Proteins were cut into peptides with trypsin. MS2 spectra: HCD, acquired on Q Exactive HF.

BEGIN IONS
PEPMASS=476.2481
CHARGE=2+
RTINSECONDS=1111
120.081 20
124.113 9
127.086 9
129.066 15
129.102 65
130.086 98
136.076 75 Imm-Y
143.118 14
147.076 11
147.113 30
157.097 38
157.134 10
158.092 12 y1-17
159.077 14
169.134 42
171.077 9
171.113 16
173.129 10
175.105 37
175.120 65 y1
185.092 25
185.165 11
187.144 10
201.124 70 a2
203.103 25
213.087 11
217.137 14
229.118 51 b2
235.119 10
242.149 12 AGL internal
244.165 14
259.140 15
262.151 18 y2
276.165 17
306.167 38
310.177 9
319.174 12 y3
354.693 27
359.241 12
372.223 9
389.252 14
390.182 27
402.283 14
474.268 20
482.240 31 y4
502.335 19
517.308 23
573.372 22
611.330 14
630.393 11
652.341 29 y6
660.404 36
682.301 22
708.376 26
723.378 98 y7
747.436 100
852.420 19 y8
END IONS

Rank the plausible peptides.
VEAGLYGSR [99%]